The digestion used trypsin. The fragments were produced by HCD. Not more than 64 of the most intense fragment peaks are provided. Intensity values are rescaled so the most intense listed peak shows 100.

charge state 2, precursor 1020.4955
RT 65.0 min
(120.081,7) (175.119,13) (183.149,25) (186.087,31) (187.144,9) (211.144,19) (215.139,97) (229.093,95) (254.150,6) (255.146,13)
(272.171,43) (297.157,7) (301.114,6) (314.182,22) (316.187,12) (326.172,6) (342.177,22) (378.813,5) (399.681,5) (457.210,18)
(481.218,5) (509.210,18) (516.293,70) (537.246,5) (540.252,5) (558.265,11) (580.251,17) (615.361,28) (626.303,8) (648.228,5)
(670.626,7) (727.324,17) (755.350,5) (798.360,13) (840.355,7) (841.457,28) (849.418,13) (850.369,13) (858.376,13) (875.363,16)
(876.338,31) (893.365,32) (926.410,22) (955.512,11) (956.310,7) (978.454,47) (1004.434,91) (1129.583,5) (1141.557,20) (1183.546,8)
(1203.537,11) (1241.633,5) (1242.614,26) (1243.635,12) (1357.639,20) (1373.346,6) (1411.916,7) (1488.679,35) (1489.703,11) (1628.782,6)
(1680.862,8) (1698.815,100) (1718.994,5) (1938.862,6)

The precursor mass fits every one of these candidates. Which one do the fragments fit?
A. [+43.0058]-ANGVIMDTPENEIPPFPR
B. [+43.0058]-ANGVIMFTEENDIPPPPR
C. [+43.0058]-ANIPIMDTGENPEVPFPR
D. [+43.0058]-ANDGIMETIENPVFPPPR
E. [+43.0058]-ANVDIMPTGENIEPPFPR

Select C ([+43.0058]-ANIPIMDTGENPEVPFPR). In terms of matched b and y ions, the counts are 4 for A, 3 for B, 12 for C, 4 for D and 4 for E.

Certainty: confident
Ion assignments:
| m/z | ion |
|---|---|
| 120.081 | immonium F |
| 175.119 | y1 |
| 183.149 | internal-IP-CO |
| 211.144 | internal-IP |
| 229.093 | b2 |
| 255.146 | y2-NH3 |
| 272.171 | y2 |
| 301.114 | internal-GEN |
| 314.182 | a3 |
| 326.172 | internal-PEV |
| 342.177 | b3 |
| 457.210 | internal-PIMD |
| 516.293 | y4 |
| 615.361 | y5 |
| 841.457 | y7 |
| 1141.557 | y10 |
| 1242.614 | y11 |
| 1357.639 | y12 |
| 1488.679 | y13 |
| 1698.815 | y15 |